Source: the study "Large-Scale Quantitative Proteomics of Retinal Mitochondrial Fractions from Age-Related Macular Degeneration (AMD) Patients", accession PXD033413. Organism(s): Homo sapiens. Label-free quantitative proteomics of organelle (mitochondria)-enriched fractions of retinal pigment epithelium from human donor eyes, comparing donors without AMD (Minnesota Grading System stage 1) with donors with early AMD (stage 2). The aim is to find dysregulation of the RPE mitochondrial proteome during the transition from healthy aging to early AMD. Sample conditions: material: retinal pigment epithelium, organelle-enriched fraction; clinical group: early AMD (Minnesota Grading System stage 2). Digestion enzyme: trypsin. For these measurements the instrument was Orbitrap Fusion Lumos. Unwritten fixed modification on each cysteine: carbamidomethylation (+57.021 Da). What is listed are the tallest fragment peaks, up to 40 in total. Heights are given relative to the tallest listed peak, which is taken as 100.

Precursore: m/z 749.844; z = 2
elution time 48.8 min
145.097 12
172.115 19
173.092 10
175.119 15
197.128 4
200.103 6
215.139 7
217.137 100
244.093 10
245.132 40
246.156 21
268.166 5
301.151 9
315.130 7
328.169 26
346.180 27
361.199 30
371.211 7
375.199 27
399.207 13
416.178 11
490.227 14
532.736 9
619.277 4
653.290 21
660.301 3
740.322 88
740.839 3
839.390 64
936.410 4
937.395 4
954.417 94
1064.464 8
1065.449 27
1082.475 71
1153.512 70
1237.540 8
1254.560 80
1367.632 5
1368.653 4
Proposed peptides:
- MLTAQDVSYDEAR (0.99)
Mods: none
Formula: C62H99N17O24S
Bond coverage: 12 of 12
Protein match: Spectrin beta chain, non-erythrocytic 2 (SPTBN2, O15020)
Organism: Homo sapiens
Observed mass: 1497.673 Da
Order not shown by the fragments: none
Explained peaks: 145.097 int(TA-CO); 173.092 int(TA); 175.119 y1; 197.128 int(LT-H2O); 200.103 int(AQ); 215.139 int(LT); 217.137 a2; 244.093 int(QD); 245.132 b2; 246.156 y2; 301.151 int(TAQ); 315.130 int(AQD); 328.169 b3-H2O; 346.180 b3; 375.199 y3; 399.207 b4-H2O; 416.178 int(TAQD); 490.227 y4; 532.736 y9-H2O++; 619.277 y11-NH3++; 653.290 y5; 660.301 b6; 740.322 y6; 740.839 parent-H2O++; 839.390 y7; 936.410 y8-H2O; 937.395 y8-NH3; 954.417 y8; 1064.464 y9-H2O; 1065.449 y9-NH3; 1082.475 y9; 1153.512 y10; 1237.540 y11-NH3; 1254.560 y11; 1367.632 y12